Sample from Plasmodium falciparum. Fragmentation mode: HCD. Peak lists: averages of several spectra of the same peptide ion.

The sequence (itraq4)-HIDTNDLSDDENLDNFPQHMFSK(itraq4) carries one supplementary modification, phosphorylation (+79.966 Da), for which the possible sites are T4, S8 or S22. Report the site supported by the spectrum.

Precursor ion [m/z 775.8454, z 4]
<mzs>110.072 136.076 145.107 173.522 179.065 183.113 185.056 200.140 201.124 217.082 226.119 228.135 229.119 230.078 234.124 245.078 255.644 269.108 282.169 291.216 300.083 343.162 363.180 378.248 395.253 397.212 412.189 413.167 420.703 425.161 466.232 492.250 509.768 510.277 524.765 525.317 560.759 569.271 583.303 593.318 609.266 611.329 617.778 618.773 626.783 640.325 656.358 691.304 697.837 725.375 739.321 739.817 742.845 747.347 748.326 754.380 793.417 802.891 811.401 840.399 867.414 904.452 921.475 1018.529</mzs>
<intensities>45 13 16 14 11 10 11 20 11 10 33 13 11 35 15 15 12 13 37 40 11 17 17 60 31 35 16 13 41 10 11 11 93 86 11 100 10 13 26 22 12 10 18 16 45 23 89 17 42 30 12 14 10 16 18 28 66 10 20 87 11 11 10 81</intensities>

Fits S8, not T4: b6^2 at 420.703, b5 at 725.375 and b6 at 840.399. Ion evidence (y7^2 at 509.768, y3 at 525.317 and y4 at 656.358) fits S8, not S22. Answer: S8 ((itraq4)-HIDTNDLS(ph)DDENLDNFPQHMFSK(itraq4)).

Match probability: 99%
Assigned peaks: imm H (110.072), tag ion (145.107), NL-CO internal (200.140), ID-CO internal (201.124), DT internal (217.082), PQ internal (226.119), NL internal (228.135), ID internal (229.119), ND internal (230.078), DE internal (245.078), b3^2 (255.644), HM internal (269.108), b1 (282.169), y1 (291.216), NDL internal (343.162), PQH internal (363.180), y2 (378.248), b2 (395.253), y5^2 (397.212), b6-NH3^2 (412.189), b6^2 (420.703), y7^2 (509.768), b3 (510.277), y3 (525.317), b9-H3PO4^2 (569.271), y8^2 (583.303), b4-H2O (593.318), b4 (611.329), b10-H3PO4^2 (626.783), y9^2 (640.325), y4 (656.358), b11-H3PO4^2 (691.304), y10^2 (697.837), b5 (725.375), b12-H3PO4^2 (748.326), y11^2 (754.380), y5 (793.417), y12-NH3^2 (802.891), y12^2 (811.401), b6 (840.399), y13-NH3^2 (867.414), y6-NH3 (904.452), y6 (921.475), y7 (1018.529)